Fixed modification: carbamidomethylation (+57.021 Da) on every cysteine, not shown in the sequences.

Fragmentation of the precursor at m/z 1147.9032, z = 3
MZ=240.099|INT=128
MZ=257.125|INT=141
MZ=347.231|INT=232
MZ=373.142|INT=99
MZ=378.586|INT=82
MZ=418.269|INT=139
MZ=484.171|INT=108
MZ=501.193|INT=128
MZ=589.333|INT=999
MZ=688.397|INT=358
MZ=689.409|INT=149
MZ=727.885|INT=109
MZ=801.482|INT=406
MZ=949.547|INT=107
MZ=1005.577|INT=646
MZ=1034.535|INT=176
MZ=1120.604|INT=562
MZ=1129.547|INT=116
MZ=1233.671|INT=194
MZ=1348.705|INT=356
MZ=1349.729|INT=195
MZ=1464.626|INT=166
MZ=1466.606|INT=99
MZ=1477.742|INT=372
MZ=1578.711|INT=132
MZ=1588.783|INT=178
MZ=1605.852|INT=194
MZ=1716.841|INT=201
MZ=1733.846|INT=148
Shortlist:
1. ILYGGSVNTENCSSLIQQEDIDGFLVGNASLK (prob. 90%)
Chemical formula: C148H237N39O53S; Precursor mass error: +3.1 ppm; Explained intensity: 80%; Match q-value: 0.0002
Peaks accounted for: 257.13 (internal QQ); 347.23 (y3); 418.27 (y4); 501.19 (internal QQED); 589.33 (y6); 688.40 (y7); 801.48 (y8); 1005.58 (y10); 1034.54 (b10); 1120.60 (y11); 1233.67 (y12); 1348.71 (y13); 1464.63 (b14-18); 1477.74 (y14); 1578.71 (b15-17); 1588.78 (y15-17); 1716.84 (y16-17); 1733.85 (y16)

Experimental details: Enzyme used for proteolysis: trypsin. Peptide fragmentation: HCD.